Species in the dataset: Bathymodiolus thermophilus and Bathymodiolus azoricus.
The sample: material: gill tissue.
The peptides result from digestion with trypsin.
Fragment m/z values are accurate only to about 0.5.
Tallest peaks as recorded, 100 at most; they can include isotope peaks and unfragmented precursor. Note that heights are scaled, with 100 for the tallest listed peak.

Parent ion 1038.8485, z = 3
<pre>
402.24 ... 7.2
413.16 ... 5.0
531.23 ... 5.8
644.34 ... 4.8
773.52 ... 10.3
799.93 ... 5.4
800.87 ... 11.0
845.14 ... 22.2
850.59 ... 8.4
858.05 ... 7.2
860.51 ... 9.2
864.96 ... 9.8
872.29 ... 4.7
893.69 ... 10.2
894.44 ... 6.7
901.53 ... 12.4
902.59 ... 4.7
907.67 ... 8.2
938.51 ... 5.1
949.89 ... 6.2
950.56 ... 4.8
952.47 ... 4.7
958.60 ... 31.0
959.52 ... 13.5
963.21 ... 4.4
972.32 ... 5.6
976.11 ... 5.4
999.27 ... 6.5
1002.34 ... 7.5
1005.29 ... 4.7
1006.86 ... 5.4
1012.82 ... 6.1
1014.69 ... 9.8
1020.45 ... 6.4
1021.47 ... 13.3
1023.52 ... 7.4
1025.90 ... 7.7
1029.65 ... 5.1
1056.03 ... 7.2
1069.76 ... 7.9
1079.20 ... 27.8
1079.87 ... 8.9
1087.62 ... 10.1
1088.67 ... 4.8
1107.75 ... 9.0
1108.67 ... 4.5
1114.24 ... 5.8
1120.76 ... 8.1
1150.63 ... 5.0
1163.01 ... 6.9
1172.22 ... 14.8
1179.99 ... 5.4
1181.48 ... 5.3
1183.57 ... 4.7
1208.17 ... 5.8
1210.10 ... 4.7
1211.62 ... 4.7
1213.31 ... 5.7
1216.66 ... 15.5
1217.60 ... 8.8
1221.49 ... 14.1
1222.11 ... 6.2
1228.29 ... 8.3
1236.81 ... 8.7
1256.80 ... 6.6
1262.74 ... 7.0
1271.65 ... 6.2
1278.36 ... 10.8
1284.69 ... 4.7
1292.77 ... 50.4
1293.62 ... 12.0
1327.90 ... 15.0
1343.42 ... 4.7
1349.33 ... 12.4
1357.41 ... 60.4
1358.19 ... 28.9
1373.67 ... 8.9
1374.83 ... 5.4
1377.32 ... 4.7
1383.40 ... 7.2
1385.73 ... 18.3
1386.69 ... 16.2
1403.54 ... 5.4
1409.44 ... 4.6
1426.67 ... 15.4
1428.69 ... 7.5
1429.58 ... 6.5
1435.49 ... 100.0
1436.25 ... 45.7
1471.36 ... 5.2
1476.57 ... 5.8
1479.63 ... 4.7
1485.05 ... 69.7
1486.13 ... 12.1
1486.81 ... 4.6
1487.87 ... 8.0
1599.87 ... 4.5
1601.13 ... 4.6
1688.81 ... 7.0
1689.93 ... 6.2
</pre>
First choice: AVMQEANSADREALLEGLEEGQEIEGVVK
Probability: 0.99
Modifications: none; Molecular formula: C130H216N36O50S; Order not fixed by the main ion series: A1-Q4, E5-A13, E23-I24
Interpreted peaks:
773.52: y7
800.87: b15^2+
864.96: b16^2+
893.69: b17^2+
901.53: y8
958.60: y9
959.52: y9 iso1
1014.69: b19^2+
1079.20: b20^2+
1087.62: y10
1088.67: y10 iso1
1107.75: b21^2+
1216.66: y11
1217.60: y11 iso1
1292.77: b24^2+
1343.42: y25^2+
1357.41: b25^2+
1373.67: b13
1374.83: b13 iso1
1385.73: b26^2+
1426.67: b27-NH3^2+ or b27-H2O^2+
1435.49: b27^2+
1485.05: b28^2+
1486.81: b14
1599.87: b15